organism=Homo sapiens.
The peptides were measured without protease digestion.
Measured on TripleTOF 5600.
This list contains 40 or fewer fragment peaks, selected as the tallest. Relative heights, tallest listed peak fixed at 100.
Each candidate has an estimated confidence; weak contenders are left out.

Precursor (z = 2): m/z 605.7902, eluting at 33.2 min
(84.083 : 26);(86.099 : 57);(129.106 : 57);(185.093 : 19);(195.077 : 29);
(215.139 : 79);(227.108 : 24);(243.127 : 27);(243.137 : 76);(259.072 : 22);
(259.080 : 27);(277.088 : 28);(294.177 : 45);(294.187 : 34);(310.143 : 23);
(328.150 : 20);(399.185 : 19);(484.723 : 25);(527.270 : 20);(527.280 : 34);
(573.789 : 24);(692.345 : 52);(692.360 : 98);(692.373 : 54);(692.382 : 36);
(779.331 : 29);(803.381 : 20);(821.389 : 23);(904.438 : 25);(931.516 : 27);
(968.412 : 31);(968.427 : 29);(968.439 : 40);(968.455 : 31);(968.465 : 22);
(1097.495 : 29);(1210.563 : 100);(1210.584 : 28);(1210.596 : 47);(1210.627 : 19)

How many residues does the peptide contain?
The peptide is 10 residues long.

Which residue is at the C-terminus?
The residue is phenylalanine (F).

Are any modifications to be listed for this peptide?
Yes, the following: oxidation on M3.

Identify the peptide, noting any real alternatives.
LEM[+15.9949]EPETAKF
Reliability: firm

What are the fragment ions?
294.177 → y2+
692.360 → y6+
821.389 → y7+
968.439 → y8+
484.723 → y8++
1097.495 → y9+
243.137 → b2+
803.381 → y7-H2O+
904.438 → y8-CH4SO+
215.139 → a2+
573.789 → precursor-CH4SO++
1210.563 → precursor+
328.150 → int. PET
399.185 → int. PETA
527.280 → int. PETAK
86.099 → imm(L/I)

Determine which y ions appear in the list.
y2, y6, y7, y8 and y9.

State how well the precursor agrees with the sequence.
m/z (calc) = 605.7866; error = +5.9 ppm.

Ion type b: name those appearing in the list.
b2.